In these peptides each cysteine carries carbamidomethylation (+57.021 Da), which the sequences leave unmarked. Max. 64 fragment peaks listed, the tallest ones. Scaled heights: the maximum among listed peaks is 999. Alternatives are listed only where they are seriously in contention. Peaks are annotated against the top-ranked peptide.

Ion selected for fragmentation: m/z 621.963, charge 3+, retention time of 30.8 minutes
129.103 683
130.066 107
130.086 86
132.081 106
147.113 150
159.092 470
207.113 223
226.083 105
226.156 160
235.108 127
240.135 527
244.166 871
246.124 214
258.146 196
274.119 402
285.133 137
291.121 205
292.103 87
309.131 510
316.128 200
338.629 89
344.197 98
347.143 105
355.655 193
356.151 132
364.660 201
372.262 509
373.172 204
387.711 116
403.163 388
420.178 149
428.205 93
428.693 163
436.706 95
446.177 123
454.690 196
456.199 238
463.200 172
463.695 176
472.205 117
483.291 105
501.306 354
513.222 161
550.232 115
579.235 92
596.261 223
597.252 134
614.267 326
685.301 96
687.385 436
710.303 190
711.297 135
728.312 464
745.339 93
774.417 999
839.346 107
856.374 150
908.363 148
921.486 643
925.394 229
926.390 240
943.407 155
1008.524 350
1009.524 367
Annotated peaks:
* 129.103 = y1-H2O
* 130.086 = y1-NH3
* 147.113 = y1
* 159.092 = imm(W)
* 207.113 = internal-SF-CO
* 226.156 = y2-H2O
* 235.108 = internal-SF
* 240.135 = internal-EK-H2O
* 244.166 = y2
* 246.124 = internal-SW-CO
* 258.146 = internal-EK
* 274.119 = internal-SW
* 285.133 = internal-HF
* 291.121 = b3-H2O
* 292.103 = b3-NH3
* 309.131 = b3
* 316.128 = internal-WE
* 344.197 = y5++
* 355.655 = b7-H2O++
* 356.151 = b7-NH3++
* 364.660 = b7++
* 372.262 = y3
* 387.711 = y6++
* 403.163 = internal-SWE
* 420.178 = b8-NH3++
* 428.205 = a4
* 428.693 = b8++
* 456.199 = b4
* 463.200 = b9-H2O++
* 463.695 = b9-NH3++
* 472.205 = b9++
* 483.291 = y4-H2O
* 501.306 = y4
* 513.222 = b5
* 550.232 = internal-FSWE
* 596.261 = b6-H2O
* 614.267 = b6
* 687.385 = y5
* 710.303 = b7-H2O
* 728.312 = b7
* 774.417 = y6
* 839.346 = b8-NH3
* 856.374 = b8
* 921.486 = y7
* 925.394 = b9-H2O
* 926.390 = b9-H2O iso1
* 943.407 = b9
* 1008.524 = y8
* 1009.524 = y8 iso1
Assignment: NGHFGTNQSFSWEKPK
Posterior probability: 99%
Modified residues: none
Molecular formula: C84H118N24O25
Theoretical neutral mass: 1862.8700 Da
Explained intensity: 88%
Bonds covered: 13 of 15
Protein match: S-adenosylmethionine synthase (FUG_LOCUS431796, A0A4U9FA55)
Taxon: Gibberella zeae
Residues whose order the peaks leave open: N1-H3

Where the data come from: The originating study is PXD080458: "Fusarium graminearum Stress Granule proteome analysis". Sample source (organism): Fusarium graminearum. The study characterises heat shock-induced stress granule-like structures in the wheat pathogen Fusarium graminearum, using purification followed by RNA-seq and proteomics. Proteins in the stress granule-enriched fraction were compared with whole-cell lysate under heat shock to find putative stress granule components, such as the mRNA export factor FgYra1. Conditions of this sample: extract: stress granule-enriched fraction. Protein digestion was performed with trypsin. Instrument of acquisition: Q Exactive.